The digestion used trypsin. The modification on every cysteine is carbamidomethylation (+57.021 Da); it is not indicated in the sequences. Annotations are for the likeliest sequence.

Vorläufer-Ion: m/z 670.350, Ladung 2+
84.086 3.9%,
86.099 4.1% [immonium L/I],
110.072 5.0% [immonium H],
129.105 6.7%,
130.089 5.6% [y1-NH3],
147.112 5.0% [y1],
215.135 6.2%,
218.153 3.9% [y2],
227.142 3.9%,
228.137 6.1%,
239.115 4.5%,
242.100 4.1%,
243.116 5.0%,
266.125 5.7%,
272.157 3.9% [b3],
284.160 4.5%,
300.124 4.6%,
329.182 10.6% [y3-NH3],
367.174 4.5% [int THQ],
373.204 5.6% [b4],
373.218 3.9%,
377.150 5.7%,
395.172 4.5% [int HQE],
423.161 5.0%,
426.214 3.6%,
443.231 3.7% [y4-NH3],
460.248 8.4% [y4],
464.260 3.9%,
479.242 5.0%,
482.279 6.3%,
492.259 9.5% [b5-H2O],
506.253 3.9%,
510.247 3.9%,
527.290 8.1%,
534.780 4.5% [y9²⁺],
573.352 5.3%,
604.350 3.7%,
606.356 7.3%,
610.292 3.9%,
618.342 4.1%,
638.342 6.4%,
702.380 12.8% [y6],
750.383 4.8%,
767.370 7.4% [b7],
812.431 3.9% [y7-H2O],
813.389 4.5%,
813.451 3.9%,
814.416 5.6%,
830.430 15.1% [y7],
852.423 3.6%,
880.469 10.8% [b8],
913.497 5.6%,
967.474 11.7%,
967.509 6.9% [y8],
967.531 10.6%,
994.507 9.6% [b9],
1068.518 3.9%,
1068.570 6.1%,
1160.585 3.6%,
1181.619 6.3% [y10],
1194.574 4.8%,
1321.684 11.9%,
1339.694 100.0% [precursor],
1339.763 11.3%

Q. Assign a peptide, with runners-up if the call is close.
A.
1. SALTHQEINQAK, probability 99%

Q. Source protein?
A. Non-peptidase homolog YmxG (ymxG, O25371, Helicobacter pylori), residues 19 to 30.

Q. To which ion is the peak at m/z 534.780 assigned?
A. What appears at m/z 534.780 is y9²⁺, namely the last 9 residues (THQEINQAK), charge 2+.

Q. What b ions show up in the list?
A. b3, b4, b7, b8 and b9.

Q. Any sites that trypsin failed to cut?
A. No missed cleavages.